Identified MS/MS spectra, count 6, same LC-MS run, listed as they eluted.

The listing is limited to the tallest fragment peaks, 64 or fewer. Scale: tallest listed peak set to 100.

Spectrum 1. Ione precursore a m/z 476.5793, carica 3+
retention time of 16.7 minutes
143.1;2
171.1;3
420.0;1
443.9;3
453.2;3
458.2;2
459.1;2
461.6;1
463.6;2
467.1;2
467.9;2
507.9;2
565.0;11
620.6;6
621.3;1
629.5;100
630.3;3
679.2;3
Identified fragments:
y7^2	443.9
y9^2	507.9
y10^2	565.0
y11^2	629.5
y12^2	679.2
y12^3	453.2
b2	171.1
a2	143.1
Shortlist:
1) AVENAGPREETVR - 90%
Matched intensity: 85%; Taxon: Haloferax volcanii; Order not fixed by the main ion series: A5-G6, P7-R13

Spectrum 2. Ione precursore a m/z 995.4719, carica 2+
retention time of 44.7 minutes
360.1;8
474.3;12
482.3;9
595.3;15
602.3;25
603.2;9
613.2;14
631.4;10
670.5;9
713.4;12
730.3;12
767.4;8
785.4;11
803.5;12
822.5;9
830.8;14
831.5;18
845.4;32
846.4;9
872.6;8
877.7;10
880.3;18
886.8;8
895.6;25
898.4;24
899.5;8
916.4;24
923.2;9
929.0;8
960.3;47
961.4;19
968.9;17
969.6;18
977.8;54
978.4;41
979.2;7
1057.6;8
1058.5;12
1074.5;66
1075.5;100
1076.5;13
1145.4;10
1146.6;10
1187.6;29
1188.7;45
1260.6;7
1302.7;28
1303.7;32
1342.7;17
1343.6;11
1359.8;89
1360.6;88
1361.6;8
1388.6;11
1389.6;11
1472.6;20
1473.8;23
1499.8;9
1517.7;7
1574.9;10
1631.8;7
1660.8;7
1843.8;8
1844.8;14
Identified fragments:
y3	360.1
y4	474.3
y6	602.3
y7	730.3
y8	845.4
y9	960.3
y10	1074.5
y11	1187.6
y12	1302.7
y13	1359.8
y14	1472.6
y16	1660.8
y16^2	830.8
y17^2	895.6
b6	631.4
b8	803.5
b9	916.4
b11	1145.4
b12	1260.6
b13	1388.6
b18	1843.8
y7-NH3	713.4
y10-NH3	1057.6
y13-NH3	1342.7
b6-H2O	613.2
b7-H2O	670.5
b8-H2O	785.4
b9-H2O	898.4
y6 M+1	603.2
y8 M+1	846.4
b9-H2O M+1	899.5
y9 M+1	961.4
y13-NH3 M+1	1343.6
y13 M+1	1360.6
b13 M+1	1389.6
y14 M+1	1473.8
Shortlist:
1) TVESTLGDLNDDQGANNVK - 99%
Matched intensity: 59%; Taxon: Haloferax volcanii; Order not fixed by the main ion series: T1-V2, S4-T5, G14-A15, N17-V18

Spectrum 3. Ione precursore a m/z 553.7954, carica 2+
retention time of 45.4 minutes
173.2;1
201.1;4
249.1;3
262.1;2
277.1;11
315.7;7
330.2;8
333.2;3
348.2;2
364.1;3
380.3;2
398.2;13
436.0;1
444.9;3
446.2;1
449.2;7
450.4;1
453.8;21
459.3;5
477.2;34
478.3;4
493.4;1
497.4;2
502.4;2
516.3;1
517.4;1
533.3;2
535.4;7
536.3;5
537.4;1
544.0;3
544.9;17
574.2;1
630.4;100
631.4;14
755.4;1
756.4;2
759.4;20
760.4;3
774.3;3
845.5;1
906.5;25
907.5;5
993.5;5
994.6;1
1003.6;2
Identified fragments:
y2	262.1
y3	333.2
y5	533.3
y6	630.4
y6^2	315.7
y7	759.4
y7^2	380.3
y8	906.5
y8^2	453.8
y9	993.5
y9^2	497.4
b2	201.1
b3	348.2
b4	477.2
b5	574.2
b7	774.3
b8	845.5
y8-H2O^2	444.9
b3-H2O	330.2
b4-H2O	459.3
a4	449.2
precursor-H2O^2	544.9
b4 M+1	478.3
y6 M+1	631.4
y7 M+1	760.4
y8 M+1	907.5
y9 M+1	994.6
Shortlist:
1) LSFEPSLASR - 99%
Matched intensity: 83%; Order not fixed by the main ion series: S6-L7, S9-R10

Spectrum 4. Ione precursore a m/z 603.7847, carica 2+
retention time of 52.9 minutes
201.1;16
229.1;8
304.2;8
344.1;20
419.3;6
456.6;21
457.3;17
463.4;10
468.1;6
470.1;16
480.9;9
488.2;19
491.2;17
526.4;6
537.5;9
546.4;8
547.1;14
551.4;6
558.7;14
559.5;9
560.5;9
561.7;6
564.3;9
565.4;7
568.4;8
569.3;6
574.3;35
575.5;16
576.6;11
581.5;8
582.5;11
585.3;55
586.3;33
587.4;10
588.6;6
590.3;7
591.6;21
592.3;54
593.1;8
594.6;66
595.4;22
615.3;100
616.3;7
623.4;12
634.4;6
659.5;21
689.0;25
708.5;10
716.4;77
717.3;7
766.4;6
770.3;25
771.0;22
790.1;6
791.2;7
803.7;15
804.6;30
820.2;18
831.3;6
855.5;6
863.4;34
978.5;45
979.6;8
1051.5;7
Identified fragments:
y2	304.2
y3	419.3
y5	615.3
y6	716.4
y7	863.4
y8	978.5
y9^2	546.4
b2	229.1
b3	344.1
b4	491.2
b5	592.3
y9-H2O^2	537.5
b5-H2O	574.3
b7-H2O	770.3
a2	201.1
a5	564.3
precursor-H2O^2	594.6
b5 M+1	593.1
y5 M+1	616.3
y6 M+1	717.3
y8 M+1	979.6
Shortlist:
1) DLDFTPVDER - 99%
Matched intensity: 49%; Taxon: Haloferax volcanii; Order not fixed by the main ion series: P6-V7, E9-R10

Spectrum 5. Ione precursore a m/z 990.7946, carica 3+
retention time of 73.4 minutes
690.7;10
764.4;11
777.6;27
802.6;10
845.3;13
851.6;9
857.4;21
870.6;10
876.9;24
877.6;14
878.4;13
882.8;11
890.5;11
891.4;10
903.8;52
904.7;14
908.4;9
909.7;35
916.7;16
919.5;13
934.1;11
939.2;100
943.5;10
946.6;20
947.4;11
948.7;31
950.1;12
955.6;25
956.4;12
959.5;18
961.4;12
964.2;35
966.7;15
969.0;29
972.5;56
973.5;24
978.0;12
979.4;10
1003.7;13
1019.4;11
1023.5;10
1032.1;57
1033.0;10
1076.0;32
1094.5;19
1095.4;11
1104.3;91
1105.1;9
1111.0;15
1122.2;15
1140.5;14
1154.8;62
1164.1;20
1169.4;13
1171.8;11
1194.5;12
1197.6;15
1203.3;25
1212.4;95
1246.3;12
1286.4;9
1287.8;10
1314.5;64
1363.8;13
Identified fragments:
y16^2	939.2
y17^2	1003.7
y18^2	1032.1
y19^2	1076.0
y20^2	1104.3
y21^2	1154.8
y22^2	1212.4
y24^2	1314.5
y25^2	1363.8
y25^3	909.7
b7	764.4
b9	908.4
b11	1094.5
y15^2 or b9-H2O	890.5
b11 M+1	1095.4
Shortlist:
1) DEVGFDTGSGEPQENFVADMSIEQLKK - 90%
Matched intensity: 43%; Taxon: Haloferax volcanii; Order not fixed by the main ion series: D1-E2, G4-F5, P12-K27

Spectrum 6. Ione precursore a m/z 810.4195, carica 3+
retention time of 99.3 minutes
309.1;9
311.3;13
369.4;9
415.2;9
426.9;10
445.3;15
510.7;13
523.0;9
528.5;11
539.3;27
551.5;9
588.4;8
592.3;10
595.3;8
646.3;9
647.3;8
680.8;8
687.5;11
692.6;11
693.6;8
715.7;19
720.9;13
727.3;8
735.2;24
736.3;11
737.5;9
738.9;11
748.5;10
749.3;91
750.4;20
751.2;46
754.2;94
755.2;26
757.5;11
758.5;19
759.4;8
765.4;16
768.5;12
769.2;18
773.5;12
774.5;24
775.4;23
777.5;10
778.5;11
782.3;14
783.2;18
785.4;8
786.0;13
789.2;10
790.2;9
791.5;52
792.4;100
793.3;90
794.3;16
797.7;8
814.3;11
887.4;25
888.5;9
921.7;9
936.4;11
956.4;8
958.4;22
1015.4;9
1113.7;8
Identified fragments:
y4	445.3
y7	758.5
y10	1113.7
y18^2	921.7
b5	588.4
b9	958.4
b10	1015.4
b18^2	936.4
y6 or b6	687.5
y8 or b8	887.4
y7 M+1	759.4
Shortlist:
1) EVVEMVEAAGSDVLIEAELGQIK - 90%
Matched intensity: 12%; Taxon: Haloferax volcanii; Order not fixed by the main ion series: E1-M5, V6-A9, S11-V13, L14-E16, A17-E18, G20-K23

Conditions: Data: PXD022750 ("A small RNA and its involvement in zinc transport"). Biological source: Haloferax volcanii. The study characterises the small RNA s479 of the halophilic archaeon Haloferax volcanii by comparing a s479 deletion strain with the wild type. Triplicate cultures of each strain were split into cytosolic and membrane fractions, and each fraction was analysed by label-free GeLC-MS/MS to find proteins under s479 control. The sample: strain: H66; genotype: wild type; material: cells; extract: cytosolic fraction; medium: Hv-Ca medium with uracil; time: exponential phase (OD650 0.6-0.74). The digesting enzyme was trypsin. Tandem mass spectra were obtained on LTQ Orbitrap Velos by means of CID fragmentation. MS2 resolution: low (0.5 m/z tolerance).